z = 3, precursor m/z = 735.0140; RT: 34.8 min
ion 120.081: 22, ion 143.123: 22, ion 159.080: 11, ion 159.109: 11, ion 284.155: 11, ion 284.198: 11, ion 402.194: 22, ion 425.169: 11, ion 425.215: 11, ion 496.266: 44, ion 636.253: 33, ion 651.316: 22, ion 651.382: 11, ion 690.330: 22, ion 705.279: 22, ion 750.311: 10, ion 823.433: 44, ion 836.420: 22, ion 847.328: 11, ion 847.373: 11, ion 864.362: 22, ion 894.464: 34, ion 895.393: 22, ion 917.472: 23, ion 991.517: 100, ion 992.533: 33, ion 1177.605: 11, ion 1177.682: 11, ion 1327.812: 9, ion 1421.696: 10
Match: AC[Carbamidomethyl]AWFNFESVPAGDYVTIR
Match confidence: 0.90
Formula: C101H143N25O29S
Theoretical neutral mass: 2202.0204 Da
Intensity explained: 47%
Backbone bonds with an ion: 7 of 18
Measured neutral mass: 2202.020 Da
Order not fixed by the main ion series: A1-F5, F7-E8, S9-V10, G13-D14, Y15-R19
Matched peaks: 120.081 imm F; 496.266 y9++; 636.253 b5; 651.382 y5; 750.311 b6; 823.433 y7; 894.464 y8; 991.517 y9; 1177.605 y11

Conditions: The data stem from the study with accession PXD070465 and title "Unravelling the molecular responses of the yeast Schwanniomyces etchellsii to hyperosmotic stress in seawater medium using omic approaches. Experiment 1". The protein sample was treated with trypsin for digestion. Instrument: TripleTOF 6600+.